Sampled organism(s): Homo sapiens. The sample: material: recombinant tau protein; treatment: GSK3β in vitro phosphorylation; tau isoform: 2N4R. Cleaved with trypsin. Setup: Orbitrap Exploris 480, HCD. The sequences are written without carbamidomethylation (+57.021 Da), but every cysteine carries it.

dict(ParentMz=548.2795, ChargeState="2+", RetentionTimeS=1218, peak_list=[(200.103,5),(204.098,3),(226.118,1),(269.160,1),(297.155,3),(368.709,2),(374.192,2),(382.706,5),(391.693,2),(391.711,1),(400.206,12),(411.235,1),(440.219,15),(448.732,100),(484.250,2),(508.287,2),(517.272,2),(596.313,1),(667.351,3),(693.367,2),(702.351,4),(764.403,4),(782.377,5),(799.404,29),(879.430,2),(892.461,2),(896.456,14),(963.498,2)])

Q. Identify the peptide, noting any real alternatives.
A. GAAPPGQKGQAN (confident)

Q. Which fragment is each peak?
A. 200.10 b3; 204.10 y2; 269.16 a4; 297.16 b4; 374.19 b9-NH3 2+; 382.71 b9 2+; 391.69 y8-NH3 2+; 400.21 y8 2+; 411.24 int PGQK; 440.22 y9-NH3 2+; 448.73 y9 2+; 484.25 y10 2+; 508.29 int PPGQK; 517.27 y5; 596.31 int PGQKGQ; 702.35 y7; 764.40 b9; 782.38 y8-NH3; 799.40 y8; 879.43 y9-NH3; 892.46 b10; 896.46 y9; 963.50 b11